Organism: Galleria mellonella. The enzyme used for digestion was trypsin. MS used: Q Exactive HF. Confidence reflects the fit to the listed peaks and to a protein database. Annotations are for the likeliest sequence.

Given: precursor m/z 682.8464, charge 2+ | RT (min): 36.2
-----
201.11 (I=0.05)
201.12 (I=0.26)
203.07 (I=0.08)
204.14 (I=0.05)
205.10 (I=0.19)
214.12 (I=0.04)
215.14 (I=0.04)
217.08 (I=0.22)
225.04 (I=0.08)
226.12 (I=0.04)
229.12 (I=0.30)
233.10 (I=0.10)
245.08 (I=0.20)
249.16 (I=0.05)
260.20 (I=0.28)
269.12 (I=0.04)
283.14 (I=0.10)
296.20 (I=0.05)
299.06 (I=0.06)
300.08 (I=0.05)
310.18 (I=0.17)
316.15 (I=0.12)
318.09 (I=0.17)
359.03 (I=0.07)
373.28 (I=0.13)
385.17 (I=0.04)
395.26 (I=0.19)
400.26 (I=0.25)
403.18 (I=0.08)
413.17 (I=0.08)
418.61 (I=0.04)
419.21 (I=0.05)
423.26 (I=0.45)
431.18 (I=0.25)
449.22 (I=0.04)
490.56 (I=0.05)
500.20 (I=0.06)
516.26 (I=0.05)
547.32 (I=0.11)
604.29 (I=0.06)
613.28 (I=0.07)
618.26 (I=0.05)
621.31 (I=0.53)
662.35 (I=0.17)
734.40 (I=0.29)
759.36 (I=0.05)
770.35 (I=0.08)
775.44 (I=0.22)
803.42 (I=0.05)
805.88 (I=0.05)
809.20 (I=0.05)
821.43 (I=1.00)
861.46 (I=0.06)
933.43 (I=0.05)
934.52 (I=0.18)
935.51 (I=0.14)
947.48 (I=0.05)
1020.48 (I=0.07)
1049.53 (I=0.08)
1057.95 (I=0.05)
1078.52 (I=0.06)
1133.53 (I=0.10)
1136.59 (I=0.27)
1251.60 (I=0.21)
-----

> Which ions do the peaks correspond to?
201.12 is a2, 203.07 is internal DS, 229.12 is b2, 300.08 is internal DSD-H2O, 316.15 is b3, 318.09 is internal DSD, 403.18 is a4, 413.17 is b4-H2O, 419.21 is y3-NH3, 431.18 is b4, 516.26 is y9-H2O 2+, 604.29 is y5-NH3, 613.28 is b6-H2O, 621.31 is y5, 734.40 is y6, 803.42 is y7-H2O, 821.43 is y7, 934.52 is y8, 1049.53 is y9, 1136.59 is y10, 1251.60 is y11

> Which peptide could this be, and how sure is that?
IDSDISLGQNFR
Assignment confidence: 99%
Other possibilities: none close

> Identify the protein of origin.
Carboxylesterase 5A isoform X1 (LOC113518862, A0A6J1WV80), residues 583 to 594.